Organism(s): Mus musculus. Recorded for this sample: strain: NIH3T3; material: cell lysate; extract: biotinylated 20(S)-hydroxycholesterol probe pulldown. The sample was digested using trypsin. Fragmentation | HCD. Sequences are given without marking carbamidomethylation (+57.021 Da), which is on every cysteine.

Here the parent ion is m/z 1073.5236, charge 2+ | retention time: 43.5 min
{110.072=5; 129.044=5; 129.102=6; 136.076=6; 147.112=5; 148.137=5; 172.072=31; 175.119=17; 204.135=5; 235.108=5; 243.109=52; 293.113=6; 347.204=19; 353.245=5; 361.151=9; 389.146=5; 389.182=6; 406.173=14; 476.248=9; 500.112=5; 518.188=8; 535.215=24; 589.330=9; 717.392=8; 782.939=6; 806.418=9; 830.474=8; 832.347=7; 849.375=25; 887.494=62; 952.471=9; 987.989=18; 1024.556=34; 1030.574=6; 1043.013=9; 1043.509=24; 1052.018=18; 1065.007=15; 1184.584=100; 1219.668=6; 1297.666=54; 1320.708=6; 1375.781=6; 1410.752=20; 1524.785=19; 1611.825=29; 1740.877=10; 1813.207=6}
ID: [Carbamyl]-QAYESNLICHGLQLEATR
Reliability: 0.85
Modified residues: carbamylation on the N-terminus
Elemental formula: C90H144N28O31S
Explained intensity: 82%
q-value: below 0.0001
Assigned peaks:
110.072: imm H
136.076: imm Y
172.072: b1
175.119: y1
235.108: AY internal
243.109: b2
293.113: YE internal
347.204: y3
389.146: b3-NH3
406.173: b3
476.248: y4
518.188: b4-NH3
535.215: b4
589.330: y5
717.392: y6
806.418: y14^2
830.474: y7
832.347: b7-NH3
849.375: b7
887.494: y8
952.471: y16^2
987.989: y17^2
1024.556: y9
1065.007: precursor-NH3^2
1184.584: y10
1297.666: y11
1410.752: y12
1524.785: y13
1611.825: y14
1740.877: y15